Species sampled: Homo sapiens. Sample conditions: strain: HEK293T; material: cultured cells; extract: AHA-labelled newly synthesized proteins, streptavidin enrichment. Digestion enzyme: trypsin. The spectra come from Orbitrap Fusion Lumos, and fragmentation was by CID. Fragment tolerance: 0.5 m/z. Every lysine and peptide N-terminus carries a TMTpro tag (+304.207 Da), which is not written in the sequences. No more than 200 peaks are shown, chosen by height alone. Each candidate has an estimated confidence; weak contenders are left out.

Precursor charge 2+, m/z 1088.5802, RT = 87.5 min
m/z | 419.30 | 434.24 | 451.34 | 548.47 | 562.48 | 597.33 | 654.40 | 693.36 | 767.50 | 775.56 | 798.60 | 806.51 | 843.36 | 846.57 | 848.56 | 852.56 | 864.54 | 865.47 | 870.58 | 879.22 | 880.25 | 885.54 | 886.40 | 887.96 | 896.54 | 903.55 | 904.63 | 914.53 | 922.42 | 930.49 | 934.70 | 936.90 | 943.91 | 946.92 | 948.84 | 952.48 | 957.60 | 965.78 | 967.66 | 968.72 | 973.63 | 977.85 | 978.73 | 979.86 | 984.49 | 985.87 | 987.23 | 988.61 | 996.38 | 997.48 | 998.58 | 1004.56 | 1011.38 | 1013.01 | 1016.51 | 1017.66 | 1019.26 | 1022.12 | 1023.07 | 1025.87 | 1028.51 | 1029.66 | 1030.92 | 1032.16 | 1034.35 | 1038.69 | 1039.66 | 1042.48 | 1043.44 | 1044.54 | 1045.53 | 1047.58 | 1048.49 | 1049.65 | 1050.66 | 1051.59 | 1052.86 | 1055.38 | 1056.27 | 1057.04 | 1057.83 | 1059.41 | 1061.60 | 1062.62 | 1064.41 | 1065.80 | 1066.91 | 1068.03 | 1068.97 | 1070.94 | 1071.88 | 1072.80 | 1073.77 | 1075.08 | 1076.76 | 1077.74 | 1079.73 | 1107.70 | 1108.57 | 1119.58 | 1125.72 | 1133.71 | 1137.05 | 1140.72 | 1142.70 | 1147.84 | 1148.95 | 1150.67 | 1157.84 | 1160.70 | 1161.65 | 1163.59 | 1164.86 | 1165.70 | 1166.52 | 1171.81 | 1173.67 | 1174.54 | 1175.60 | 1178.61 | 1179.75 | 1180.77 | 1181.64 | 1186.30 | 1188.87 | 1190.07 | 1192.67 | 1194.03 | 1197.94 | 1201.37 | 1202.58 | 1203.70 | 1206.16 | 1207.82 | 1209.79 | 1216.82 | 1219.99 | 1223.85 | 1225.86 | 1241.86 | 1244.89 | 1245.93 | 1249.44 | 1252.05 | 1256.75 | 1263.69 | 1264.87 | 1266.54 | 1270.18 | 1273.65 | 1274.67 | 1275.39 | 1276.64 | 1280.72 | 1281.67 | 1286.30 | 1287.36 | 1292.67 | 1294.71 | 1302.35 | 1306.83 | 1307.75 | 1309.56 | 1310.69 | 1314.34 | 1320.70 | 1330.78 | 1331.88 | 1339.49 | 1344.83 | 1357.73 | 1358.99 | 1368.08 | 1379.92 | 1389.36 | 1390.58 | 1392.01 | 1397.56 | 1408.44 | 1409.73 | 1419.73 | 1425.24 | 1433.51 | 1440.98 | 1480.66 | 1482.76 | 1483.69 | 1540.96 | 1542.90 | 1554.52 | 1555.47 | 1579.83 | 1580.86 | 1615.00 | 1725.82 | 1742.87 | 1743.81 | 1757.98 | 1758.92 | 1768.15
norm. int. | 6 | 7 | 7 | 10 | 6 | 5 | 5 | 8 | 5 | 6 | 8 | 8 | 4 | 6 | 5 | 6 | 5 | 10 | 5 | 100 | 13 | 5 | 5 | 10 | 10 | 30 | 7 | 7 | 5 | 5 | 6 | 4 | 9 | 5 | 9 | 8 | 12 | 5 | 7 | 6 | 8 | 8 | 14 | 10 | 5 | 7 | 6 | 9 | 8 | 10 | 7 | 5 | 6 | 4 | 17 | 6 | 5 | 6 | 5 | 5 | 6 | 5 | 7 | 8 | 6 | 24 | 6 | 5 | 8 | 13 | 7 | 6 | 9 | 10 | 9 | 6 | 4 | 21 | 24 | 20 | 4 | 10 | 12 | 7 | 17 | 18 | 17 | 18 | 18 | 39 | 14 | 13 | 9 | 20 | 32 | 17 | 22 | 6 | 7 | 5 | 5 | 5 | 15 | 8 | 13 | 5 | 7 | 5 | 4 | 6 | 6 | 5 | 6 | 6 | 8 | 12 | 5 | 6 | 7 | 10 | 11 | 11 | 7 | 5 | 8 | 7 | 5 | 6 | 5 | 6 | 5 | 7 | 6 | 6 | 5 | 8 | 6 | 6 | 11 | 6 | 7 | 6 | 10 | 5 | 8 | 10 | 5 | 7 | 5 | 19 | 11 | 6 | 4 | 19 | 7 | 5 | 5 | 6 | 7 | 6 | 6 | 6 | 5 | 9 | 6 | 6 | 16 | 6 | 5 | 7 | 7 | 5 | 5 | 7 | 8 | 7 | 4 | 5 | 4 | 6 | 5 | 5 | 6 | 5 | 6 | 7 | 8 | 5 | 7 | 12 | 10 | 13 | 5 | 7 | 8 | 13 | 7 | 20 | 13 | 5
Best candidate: EYGLETYLGPLQVAYR, 90%
Theoretical neutral mass: 2175.1537 Da; Error: -3.6 ppm; Explained intensity: 15%; Bond coverage: 9 of 15; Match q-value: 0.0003; Source protein: Ribosome-releasing factor 2, mitochondrial (GFM2, Q969S9); Order taken from the database: P10-R16
Annotation: 434.24 -> b1, 597.33 -> b2, 654.40 -> b3, 767.50 -> b4, 846.57 -> y7, 896.54 -> b5, 903.55 -> y8, 904.63 -> y8 13C, 997.48 -> b6, 1016.51 -> y9, 1017.66 -> y9 13C, 1079.73 -> parent-H2O^2, 1179.75 -> y10, 1263.69 -> y11-NH3, 1264.87 -> y11-NH3 13C, 1273.65 -> b8, 1274.67 -> b8 13C, 1280.72 -> y11, 1281.67 -> y11 13C, 1330.78 -> b9, 1331.88 -> b9 13C, 1579.83 -> y14, 1580.86 -> y14 13C, 1742.87 -> y15, 1743.81 -> y15 13C